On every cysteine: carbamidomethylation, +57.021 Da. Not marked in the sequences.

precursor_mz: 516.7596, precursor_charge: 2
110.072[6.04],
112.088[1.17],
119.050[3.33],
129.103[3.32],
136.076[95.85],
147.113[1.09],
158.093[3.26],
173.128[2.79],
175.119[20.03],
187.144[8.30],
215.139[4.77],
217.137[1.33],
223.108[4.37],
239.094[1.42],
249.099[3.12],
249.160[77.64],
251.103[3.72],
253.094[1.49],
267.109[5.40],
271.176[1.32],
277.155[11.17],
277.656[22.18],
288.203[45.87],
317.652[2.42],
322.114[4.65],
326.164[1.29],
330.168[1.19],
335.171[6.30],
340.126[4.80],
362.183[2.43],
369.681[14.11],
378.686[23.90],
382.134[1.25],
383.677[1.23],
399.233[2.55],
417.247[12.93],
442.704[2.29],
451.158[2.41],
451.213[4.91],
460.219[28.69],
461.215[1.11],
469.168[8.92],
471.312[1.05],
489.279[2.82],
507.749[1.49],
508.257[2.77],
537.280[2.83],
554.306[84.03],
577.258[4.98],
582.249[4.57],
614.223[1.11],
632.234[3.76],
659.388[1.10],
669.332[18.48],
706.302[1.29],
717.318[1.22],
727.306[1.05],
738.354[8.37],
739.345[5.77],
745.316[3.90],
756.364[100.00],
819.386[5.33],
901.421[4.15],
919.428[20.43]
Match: LYSDHELR (prob. 0.99)
PTMs: none
Chemical formula: C45H69N13O15
Theoretical neutral mass: 1031.5036 Da
Explained intensity: 91%
Annotation: 110.072: immonium H | 112.088: immonium R-17 | 136.076: immonium Y | 158.093: y1-17 | 175.119: y1 | 223.108: internal-YS-28 | 249.099: internal-HE-18 | 249.160: a2 | 251.103: internal-YS | 253.094: internal-DH | 267.109: internal-HE | 271.176: y2-17 | 277.155: b2 | 277.656: y4^2 | 288.203: y2 | 322.114: internal-SDH-18 | 326.164: y5-18^2 | 335.171: y5^2 | 340.126: internal-SDH | 369.681: y6-18^2 | 378.686: y6^2 | 382.134: internal-DHE | 399.233: y3-18 | 417.247: y3 | 451.213: y7-18^2 | 460.219: y7^2 | 469.168: internal-SDHE | 537.280: y4-17 | 554.306: y4 | 669.332: y5 | 717.318: a6 | 727.306: b6-18 | 738.354: y6-18 | 739.345: y6-17 | 745.316: b6 | 756.364: y6 | 901.421: y7-18 | 919.428: y7

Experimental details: Species of origin: Homo sapiens. The data were collected using HCD fragmentation.